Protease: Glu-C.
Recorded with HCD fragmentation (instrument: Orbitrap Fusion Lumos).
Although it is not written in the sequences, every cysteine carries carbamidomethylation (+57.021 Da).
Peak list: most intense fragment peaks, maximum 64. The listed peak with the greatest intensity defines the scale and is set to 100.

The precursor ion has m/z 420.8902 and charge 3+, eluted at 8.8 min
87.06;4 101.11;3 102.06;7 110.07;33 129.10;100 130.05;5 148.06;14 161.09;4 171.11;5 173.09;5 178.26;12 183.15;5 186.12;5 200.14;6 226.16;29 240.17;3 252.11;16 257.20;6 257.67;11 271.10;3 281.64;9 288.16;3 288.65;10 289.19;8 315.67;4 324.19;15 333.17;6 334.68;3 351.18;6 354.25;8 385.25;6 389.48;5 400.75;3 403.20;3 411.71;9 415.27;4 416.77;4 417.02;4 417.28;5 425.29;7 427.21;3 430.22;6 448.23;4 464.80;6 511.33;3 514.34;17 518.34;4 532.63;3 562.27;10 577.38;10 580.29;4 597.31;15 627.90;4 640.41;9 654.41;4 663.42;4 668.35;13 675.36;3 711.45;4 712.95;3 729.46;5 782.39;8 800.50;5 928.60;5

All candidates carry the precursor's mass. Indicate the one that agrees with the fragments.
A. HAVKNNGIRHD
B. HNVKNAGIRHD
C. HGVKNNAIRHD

Answer: B
Matched b and y ions per candidate: 3 for A, 8 for B and 2 for C.

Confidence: 0.99
Fragment ions:
87.06 imm. N
101.11 imm. K
110.07 imm. H
252.11 b2
271.10 y2
288.16 b5-H2O^2
288.65 b5-NH3^2
333.17 b3-H2O
334.68 y6^2
351.18 b3
427.21 y3
580.29 y5-NH3
597.31 y5
668.35 y6
782.39 y7